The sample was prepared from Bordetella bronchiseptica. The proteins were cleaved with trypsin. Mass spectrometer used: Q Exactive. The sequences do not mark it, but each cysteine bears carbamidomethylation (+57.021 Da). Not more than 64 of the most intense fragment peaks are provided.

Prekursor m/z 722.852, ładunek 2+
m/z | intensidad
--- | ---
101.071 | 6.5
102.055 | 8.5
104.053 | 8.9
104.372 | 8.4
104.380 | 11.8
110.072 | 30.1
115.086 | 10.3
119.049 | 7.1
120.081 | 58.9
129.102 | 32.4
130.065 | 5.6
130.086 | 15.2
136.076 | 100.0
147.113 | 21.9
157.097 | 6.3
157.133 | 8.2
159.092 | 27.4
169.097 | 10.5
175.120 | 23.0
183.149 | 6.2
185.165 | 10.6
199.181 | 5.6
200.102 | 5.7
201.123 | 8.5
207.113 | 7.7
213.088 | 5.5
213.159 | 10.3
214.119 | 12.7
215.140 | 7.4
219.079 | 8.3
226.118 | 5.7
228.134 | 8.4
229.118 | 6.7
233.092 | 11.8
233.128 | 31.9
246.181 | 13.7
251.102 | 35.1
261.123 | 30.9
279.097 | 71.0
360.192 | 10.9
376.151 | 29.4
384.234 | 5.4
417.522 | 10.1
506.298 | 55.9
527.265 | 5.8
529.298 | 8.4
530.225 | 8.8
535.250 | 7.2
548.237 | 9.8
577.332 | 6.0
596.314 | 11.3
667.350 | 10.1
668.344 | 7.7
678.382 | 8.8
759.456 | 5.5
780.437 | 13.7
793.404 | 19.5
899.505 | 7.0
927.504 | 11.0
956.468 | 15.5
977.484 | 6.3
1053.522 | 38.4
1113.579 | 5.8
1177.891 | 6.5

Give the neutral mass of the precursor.
The value is 1443.689 Da, the product of (m/z − 1.00728) and 2.

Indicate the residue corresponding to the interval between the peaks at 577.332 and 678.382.
It works out to 101.050, which fits threonine (T) (residue mass 101.048).

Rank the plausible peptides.
YDIPYDTAPYVK
Est. probability: 99%
Also possible: none found

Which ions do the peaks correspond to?
129.102: y1-H2O, 130.086: y1-NH3, 136.076: imm(Y), 147.113: y1, 246.181: y2, 251.102: a2, 279.097: b2, 360.192: internal PYV, 376.151: internal PYD, 506.298: y4, 527.265: y9 2+, 548.237: internal PYDTA, 577.332: y5, 678.382: y6, 793.404: y7, 956.468: y8, 1053.522: y9

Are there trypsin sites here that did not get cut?
There are none.

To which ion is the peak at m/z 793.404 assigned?
The peak at m/z 793.404 belongs to y7, i.e. the last 7 residues (DTAPYVK), charge 1+.

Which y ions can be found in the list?
y1, y2, y4, y5, y6, y7, y8 and y9.